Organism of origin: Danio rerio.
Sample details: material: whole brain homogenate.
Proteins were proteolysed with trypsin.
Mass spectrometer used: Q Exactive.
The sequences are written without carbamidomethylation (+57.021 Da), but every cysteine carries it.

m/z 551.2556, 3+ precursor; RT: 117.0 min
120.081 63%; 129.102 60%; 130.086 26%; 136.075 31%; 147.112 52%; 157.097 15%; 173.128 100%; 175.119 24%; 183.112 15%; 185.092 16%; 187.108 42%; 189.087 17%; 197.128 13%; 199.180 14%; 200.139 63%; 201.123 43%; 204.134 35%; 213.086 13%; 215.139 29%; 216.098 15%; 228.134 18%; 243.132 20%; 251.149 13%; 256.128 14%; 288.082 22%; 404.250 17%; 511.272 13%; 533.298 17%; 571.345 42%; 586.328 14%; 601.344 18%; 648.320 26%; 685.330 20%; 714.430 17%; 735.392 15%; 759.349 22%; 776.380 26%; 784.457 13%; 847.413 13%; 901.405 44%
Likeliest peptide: NLTEEM[Oxidation]AAQDESIGK (confidence 99%)
Chemical formula: C66H110N18O29S
Bonds covered: 8 of 14
Precursor neutral mass: 1650.745 Da
Order not shown by the fragments: N1-L2, T3-A7, S12-I13
Marked peaks: y_1 (147.11); y_2 (204.13); y_4 (404.25); y_5 (533.30); y_6 (648.32); y_7 (776.38); y_8 (847.41); b_2 (228.13); y_1-H2O (129.10); y_1-NH3 (130.09); y_2-NH3 (187.11); y_7-NH3 (759.35); a_2 (200.14)